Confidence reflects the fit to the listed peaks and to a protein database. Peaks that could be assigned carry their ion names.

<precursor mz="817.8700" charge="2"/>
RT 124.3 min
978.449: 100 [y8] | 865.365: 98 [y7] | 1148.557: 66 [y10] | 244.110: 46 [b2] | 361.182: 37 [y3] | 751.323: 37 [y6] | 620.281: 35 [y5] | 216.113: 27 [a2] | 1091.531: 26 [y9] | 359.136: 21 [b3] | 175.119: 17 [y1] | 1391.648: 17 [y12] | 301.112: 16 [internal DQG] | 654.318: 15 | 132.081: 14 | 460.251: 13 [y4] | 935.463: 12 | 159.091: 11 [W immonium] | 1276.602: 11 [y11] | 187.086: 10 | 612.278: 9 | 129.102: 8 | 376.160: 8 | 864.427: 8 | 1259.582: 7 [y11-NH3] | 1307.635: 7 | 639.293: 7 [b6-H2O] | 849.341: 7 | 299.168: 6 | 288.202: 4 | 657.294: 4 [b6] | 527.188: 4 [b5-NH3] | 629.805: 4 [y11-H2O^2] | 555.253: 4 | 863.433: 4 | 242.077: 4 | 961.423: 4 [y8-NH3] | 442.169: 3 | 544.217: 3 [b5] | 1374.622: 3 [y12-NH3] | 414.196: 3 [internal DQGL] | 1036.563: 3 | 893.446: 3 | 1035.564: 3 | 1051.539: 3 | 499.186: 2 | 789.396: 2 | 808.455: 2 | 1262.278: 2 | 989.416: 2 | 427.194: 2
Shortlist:
1. GWDQGLLNMC[Carbamidomethyl]VGER	99%
Chemical formula: C68H107N21O22S2; Monoisotopic mass: 1633.7341 Da; Error: -5.3 ppm; Explained intensity: 81%; Source protein: peptidylprolyl isomerase (fkb-1, Q20107); Protein's organism: Caenorhabditis elegans; Observed mass: 1633.725 Da; Order not fixed by the main ion series: G1-W2, G12-E13

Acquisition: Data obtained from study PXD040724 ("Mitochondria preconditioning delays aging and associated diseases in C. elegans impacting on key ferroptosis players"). Species: Caenorhabditis elegans. Conditions of this sample: material: whole worms; extract: tryptic digest of worm lysate. Proteolytic enzyme: trypsin. Source instrument: Q Exactive.